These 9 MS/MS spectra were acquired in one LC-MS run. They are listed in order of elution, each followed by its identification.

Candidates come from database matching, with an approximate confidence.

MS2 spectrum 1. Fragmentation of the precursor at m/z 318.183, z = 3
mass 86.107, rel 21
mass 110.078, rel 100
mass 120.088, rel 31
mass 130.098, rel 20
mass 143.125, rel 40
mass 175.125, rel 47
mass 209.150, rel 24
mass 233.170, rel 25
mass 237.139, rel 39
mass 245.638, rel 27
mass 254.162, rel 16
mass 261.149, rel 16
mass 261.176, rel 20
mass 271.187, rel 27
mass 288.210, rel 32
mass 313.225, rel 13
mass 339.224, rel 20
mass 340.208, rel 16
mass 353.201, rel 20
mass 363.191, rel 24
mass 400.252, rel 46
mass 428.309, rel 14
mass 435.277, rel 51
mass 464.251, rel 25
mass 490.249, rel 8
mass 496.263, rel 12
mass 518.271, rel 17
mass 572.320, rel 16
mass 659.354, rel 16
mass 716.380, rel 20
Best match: HVGSHFLR [probable, 95%]
Share of listed intensity explained: 18%; Backbone bonds with an ion: 4 of 7; Order not fixed by the main ion series: H1-V2, F6-R8
Peak identities: 435.277 = y3 | 572.320 = y4 | 659.354 = y5 | 716.380 = y6 | 237.139 = b2

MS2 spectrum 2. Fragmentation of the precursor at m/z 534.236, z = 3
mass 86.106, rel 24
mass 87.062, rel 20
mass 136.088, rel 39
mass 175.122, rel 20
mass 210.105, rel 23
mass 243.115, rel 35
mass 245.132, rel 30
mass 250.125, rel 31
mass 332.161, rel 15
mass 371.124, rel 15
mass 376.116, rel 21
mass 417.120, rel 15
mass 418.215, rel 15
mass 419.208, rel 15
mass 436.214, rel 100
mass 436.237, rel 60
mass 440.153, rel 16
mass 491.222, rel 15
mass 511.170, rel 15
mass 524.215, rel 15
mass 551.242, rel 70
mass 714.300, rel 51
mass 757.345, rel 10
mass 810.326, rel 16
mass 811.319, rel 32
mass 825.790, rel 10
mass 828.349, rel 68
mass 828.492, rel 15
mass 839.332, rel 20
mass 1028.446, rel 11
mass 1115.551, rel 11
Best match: GANQDSSINYDSSSR [probable, 90%]
Share of listed intensity explained: 45%; Backbone bonds with an ion: 6 of 14; Order not fixed by the main ion series: G1-S6, S7-I8
Peak identities: 175.122 = y1 | 436.214 = y4 | 551.242 = y5 | 714.300 = y6 | 828.349 = y7 | 1028.446 = y9 | 332.161 = y3-NH3 | 810.326 = y7-H2O | 811.319 = y7-NH3

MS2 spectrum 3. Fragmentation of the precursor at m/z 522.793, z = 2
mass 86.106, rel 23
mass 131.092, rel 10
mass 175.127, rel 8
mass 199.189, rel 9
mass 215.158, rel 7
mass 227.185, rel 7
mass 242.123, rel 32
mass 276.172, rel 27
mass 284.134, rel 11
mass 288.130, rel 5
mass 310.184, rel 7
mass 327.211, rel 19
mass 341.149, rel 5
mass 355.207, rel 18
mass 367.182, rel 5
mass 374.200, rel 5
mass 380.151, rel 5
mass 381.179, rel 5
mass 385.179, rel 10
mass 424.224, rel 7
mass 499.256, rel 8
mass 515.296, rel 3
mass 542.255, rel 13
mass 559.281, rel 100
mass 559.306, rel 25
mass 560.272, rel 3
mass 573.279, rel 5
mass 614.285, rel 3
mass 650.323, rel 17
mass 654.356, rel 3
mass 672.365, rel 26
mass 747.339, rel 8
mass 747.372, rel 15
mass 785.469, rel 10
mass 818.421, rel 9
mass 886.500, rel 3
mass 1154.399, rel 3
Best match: SATLIPGETR [probable, 90%]
Share of listed intensity explained: 36%; Backbone bonds with an ion: 4 of 9; Order not fixed by the main ion series: S1-A2, T3-L4, P6-E8, T9-R10
Peak identities: 276.172 = y2 | 559.281 = y5 | 672.365 = y6 | 886.500 = y8 | 542.255 = y5-NH3 | 654.356 = y6-H2O

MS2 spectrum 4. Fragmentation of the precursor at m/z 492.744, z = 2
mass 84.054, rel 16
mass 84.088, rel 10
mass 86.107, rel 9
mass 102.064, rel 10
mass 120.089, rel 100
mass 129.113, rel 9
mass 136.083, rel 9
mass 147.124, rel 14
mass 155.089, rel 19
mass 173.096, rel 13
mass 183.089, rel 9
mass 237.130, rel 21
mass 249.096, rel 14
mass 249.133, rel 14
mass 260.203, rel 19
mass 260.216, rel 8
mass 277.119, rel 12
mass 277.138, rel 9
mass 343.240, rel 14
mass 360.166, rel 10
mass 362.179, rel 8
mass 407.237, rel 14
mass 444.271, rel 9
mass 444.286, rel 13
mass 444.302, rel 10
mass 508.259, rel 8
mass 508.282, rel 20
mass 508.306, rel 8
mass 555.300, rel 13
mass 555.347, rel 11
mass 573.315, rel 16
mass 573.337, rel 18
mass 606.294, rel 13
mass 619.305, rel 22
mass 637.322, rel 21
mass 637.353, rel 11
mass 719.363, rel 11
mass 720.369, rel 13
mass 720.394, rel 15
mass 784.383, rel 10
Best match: EAFETM(+15.99)LK [probable, 90%]
Share of listed intensity explained: 17%; Backbone bonds with an ion: 4 of 7; Order not fixed by the main ion series: E1-A2, M6-K8
Peak identities: 407.237 = y3 | 508.282 = y4 | 637.322 = y5 | 784.383 = y6 | 619.305 = y5-H2O | 720.394 = y6-CH4SO

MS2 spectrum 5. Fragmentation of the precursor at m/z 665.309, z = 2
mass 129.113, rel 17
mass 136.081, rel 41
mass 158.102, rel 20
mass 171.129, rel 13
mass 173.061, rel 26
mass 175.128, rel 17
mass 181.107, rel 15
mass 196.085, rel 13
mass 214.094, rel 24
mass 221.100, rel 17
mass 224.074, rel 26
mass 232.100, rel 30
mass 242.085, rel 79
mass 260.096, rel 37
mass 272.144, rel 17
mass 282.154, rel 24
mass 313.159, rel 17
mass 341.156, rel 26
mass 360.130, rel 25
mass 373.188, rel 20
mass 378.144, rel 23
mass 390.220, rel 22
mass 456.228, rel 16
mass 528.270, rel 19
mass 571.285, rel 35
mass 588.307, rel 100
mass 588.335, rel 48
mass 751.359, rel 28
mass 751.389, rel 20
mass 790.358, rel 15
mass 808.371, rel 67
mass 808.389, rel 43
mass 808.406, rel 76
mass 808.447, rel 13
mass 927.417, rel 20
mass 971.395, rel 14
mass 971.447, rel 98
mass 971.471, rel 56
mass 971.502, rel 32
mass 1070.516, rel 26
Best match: DGSVYGYPTTGGR [probable, 90%]
Share of listed intensity explained: 27%; Backbone bonds with an ion: 5 of 12; Order not fixed by the main ion series: D1-S3, P8-R13
Peak identities: 588.307 = y6 | 751.359 = y7 | 808.389 = y8 | 971.447 = y9 | 1070.516 = y10 | 571.285 = y6-NH3 | 129.113 = Imm-R

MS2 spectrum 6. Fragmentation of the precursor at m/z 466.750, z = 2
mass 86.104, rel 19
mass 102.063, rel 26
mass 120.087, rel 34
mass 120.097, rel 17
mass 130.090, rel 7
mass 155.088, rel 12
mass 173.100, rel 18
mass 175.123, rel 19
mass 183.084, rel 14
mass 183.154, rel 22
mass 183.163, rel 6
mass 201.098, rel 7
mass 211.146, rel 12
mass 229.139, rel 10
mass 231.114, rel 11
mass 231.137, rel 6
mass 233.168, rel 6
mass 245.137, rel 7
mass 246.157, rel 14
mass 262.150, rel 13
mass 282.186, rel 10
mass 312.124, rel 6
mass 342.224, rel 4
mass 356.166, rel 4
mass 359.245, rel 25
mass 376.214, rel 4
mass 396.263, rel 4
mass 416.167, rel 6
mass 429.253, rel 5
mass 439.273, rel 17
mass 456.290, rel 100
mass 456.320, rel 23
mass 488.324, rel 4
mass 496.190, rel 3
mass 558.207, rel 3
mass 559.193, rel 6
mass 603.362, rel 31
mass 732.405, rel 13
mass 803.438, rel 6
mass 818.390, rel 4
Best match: EAEFPIAR [secure, 99%]
Share of listed intensity explained: 39%; Backbone bonds with an ion: 6 of 7; Order not fixed by the main ion series: A7-R8
Peak identities: 246.157 = y2 | 359.245 = y3 | 456.290 = y4 | 603.362 = y5 | 732.405 = y6 | 803.438 = y7 | 439.273 = y4-NH3 | 312.124 = b3-H2O | 429.253 = int FPIA

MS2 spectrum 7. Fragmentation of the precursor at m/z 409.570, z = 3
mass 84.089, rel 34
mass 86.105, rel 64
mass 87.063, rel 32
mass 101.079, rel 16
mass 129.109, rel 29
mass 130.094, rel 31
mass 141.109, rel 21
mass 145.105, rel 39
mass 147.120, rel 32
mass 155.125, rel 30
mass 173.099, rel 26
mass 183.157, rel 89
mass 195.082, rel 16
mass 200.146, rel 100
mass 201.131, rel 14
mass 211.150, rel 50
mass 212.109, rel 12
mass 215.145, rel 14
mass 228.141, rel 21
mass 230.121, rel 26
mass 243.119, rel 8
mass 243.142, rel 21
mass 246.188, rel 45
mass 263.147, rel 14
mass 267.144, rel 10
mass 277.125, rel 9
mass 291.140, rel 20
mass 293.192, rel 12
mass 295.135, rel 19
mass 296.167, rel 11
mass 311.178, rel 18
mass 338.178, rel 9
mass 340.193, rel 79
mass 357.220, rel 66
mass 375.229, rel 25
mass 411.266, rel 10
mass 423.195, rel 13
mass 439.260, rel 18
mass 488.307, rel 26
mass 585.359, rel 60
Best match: NITAGANPIEVK [probable, 90%]
Share of listed intensity explained: 15%; Backbone bonds with an ion: 3 of 11; Order not fixed by the main ion series: N1-N7, E10-K12
Peak identities: 375.229 = y3 | 488.307 = y4 | 585.359 = y5 | 357.220 = y3-H2O

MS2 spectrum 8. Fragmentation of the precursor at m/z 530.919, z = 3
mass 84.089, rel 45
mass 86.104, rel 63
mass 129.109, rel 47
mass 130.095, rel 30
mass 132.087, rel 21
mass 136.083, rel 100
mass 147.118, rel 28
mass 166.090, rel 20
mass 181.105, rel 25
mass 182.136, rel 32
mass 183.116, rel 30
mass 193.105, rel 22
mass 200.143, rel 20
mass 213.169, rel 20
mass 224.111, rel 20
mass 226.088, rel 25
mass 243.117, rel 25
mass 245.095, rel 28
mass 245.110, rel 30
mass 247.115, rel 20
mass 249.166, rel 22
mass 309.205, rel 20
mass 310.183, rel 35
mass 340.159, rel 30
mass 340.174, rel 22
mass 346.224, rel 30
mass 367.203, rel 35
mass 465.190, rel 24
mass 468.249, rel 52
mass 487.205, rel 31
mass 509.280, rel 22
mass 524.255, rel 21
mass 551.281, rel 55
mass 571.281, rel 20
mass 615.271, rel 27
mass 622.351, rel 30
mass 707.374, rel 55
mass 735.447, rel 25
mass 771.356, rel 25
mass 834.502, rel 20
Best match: NQPM(+15.99)YGLGVM(+15.99)TGYK [probable, 90%]
Share of listed intensity explained: 25%; Backbone bonds with an ion: 6 of 13; Order not fixed by the main ion series: N1-P3, Y5-L7, G8-V9, G12-K14
Peak identities: 367.203 = y3 | 468.249 = y4 | 615.271 = y5 | 771.356 = y7 | 340.159 = b3 | 487.205 = b4 | 551.281 = y5-CH4SO | 707.374 = y7-CH4SO

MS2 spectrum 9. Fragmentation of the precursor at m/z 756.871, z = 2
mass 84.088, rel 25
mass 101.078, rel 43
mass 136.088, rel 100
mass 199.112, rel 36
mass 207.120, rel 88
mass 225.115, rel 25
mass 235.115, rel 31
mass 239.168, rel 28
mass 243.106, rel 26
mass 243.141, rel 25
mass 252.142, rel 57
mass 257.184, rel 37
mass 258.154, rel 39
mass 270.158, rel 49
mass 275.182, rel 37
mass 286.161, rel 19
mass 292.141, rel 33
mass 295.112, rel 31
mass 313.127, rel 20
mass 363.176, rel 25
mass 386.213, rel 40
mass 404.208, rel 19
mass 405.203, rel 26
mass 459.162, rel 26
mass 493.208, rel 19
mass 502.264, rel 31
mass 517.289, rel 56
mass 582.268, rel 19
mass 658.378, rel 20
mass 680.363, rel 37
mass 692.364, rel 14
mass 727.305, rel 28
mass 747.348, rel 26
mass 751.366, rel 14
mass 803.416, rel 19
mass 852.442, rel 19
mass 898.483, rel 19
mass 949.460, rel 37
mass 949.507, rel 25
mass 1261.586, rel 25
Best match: AYQNSPTAYLEQK [probable, 90%]
Share of listed intensity explained: 14%; Backbone bonds with an ion: 5 of 12; Order not fixed by the main ion series: A1-S5, T7-A8, E11-K13
Peak identities: 404.208 = y3 | 517.289 = y4 | 680.363 = y5 | 852.442 = y7 | 949.507 = y8 | 1261.586 = y11-NH3

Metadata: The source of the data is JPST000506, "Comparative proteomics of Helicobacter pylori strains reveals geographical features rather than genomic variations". Recorded for this sample: organism: Helicobacter pylori. The digestion used trypsin.